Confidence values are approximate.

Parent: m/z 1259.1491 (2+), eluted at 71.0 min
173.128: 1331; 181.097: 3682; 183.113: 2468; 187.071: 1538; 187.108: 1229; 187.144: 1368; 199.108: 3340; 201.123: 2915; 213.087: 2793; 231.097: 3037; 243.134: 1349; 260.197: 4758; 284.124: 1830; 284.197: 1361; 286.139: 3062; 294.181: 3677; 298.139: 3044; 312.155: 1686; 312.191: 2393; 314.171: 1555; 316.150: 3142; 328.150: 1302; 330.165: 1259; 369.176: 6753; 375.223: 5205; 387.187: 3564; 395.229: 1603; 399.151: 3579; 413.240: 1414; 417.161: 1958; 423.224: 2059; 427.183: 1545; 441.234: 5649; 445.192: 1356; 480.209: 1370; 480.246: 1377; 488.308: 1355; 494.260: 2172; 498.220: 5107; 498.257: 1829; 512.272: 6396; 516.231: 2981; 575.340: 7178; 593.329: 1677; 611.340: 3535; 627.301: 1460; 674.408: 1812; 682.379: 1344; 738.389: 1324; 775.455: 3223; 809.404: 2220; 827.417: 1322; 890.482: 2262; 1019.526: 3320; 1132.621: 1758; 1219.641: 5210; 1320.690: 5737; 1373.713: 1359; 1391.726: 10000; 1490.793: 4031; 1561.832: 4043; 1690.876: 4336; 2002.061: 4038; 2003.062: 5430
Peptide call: ADVTEPTIEAVATSIEDTVSIDIK [99%]
Chemical formula: C108H181N25O43 | Theoretical neutral mass: 2516.2745 Da | Share of listed intensity explained: 84% | Species: Aliivibrio salmonicida | Order not shown by the fragments: A1-D2, P6-I8, S14-I15, I23-K24
Peak labels:
y13 1391.726
y5 575.340
b4-H2O 369.176
internal PTIEA 512.272
y12 1320.690
internal EPTI 441.234
y19 isotope 2003.062
y11 1219.641
y3 375.223
b5-H2O 498.220
y2 260.197
y16 1690.876
y15 1561.832
y19 2002.061
y14 1490.793
internal PT-H2O 181.097
internal PTI-H2O 294.181
b4 387.187
internal PTIEAV 611.340
internal PT 199.108
y9 1019.526
y7 775.455
internal DVT 316.150
b3 286.139
internal DVT-H2O 298.139
internal TE 231.097
b5 516.231
internal VT 201.123
internal TE-H2O 213.087
internal VT-H2O 183.113
internal PTI 312.191
y8 890.482
b8-H2O 809.404
y6 674.408
internal VTE-H2O 312.155
internal IEA 314.171
b2 187.071
internal IEAV 413.240
y13-H2O 1373.713
internal DVTE 445.192
y4 488.308
internal IE 243.134
internal VT-CO 173.128
b8 827.417
internal TEP 328.150
internal VTE 330.165
internal VS 187.108

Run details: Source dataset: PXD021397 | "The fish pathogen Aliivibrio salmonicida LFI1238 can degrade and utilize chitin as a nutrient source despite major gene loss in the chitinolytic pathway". This sample is of Aliivibrio salmonicida LFI1238 origin. Conditions of this sample: strain: LFI1238; medium: minimal medium with 1% beta-chitin as sole carbon source; time: mid-exponential phase. Digest: trypsin. Tandem mass spectra were obtained on Q Exactive by means of HCD fragmentation.